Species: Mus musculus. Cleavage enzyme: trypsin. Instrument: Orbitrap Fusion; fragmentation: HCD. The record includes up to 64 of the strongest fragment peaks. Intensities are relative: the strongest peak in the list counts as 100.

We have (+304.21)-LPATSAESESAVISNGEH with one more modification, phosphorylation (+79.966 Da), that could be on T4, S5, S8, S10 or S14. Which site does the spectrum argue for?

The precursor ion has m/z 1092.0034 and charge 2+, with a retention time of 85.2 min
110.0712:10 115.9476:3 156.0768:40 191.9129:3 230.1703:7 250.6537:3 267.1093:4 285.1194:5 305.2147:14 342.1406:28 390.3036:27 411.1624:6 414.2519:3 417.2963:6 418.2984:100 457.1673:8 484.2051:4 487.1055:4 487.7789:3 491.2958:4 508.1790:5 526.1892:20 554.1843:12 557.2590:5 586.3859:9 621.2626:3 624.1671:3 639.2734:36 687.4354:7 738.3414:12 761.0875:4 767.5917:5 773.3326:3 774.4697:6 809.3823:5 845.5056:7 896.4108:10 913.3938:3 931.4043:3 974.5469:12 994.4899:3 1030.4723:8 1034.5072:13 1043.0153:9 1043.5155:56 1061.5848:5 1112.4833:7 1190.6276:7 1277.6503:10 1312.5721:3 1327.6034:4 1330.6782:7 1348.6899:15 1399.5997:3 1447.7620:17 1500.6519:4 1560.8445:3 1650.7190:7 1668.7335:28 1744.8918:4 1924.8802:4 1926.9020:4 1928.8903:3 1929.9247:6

S14 is the modified position, so the peptide reads (+304.21)-LPATSAESESAVIS(+79.97)NGEH. Evidence: b10 at 1277.6503, b11 at 1348.6899 and b12 at 1447.7620. Fits S14. Does not fit S10. The modification must be on S14, not on S8, to fit b10 at 1277.6503, b11 at 1348.6899 and b12 at 1447.7620. b7 at 974.5469, b11 at 1348.6899 and b12 at 1447.7620 can be matched with the modification on S14, but not with it on S5.

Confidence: high
Labelled peaks: 156.0768 is y1, 285.1194 is y2, 342.1406 is y3, 418.2984 is b1, 586.3859 is b3, 687.4354 is b4, 774.4697 is b5, 845.5056 is b6, 974.5469 is b7, 1061.5848 is b8, 1190.6276 is b9, 1277.6503 is b10, 1348.6899 is b11, 1447.7620 is b12, 1560.8445 is b13, 267.1093 is y2-H2O, 1330.6782 is b11-H2O, 390.3036 is a1, 1043.0153 is prec-H3PO4 2+, 557.2590 is PATSAE internal, 110.0712 is H immonium, 305.2147 is tag ion